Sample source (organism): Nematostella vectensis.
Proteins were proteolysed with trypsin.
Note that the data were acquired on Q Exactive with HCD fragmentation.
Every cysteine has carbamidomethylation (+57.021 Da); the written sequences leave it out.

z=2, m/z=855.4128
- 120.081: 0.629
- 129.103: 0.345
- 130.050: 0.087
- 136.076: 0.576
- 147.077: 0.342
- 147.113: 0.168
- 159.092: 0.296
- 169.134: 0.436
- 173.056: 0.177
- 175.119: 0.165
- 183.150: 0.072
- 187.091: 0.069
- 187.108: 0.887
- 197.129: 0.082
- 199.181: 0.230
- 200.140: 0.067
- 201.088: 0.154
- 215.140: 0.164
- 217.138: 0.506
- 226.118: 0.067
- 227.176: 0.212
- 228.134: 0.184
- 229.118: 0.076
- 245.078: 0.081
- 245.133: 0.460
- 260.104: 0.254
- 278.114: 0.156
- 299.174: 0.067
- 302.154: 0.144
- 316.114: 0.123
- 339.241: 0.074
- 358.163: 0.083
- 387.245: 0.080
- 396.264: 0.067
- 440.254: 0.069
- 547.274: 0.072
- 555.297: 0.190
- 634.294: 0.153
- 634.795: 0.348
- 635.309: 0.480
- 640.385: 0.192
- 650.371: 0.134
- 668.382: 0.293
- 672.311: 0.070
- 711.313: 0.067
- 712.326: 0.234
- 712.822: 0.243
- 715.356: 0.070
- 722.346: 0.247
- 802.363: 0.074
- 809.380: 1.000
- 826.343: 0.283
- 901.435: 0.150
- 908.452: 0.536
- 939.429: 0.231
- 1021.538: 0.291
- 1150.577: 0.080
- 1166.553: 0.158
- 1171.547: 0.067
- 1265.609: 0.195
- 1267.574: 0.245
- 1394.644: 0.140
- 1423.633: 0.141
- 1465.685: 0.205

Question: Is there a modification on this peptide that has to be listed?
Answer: Modifications to report: none.

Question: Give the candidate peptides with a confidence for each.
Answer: LMAEDELVSSPFSER
Estimated probability: 0.99

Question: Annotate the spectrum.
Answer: 809.380: y(7), 120.081: immonium F, 908.452: y(8), 217.138: a(2), 635.309: y(5), 245.133: b(2), 1021.538: y(9), 722.346: y(6), 1465.685: y(13), 1265.609: y(11), 175.119: y(1), 901.435: b(8), 1394.644: y(12), 316.114: int AED, 358.163: int DEL, 1150.577: y(10), 802.363: b(7)

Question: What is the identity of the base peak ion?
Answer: What appears at m/z 809.380 is y(7), namely the last 7 residues (SSPFSER), charge 1+.

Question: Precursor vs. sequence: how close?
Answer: The calculated m/z equals 855.4062; accordingly, the error equals +7.7 ppm.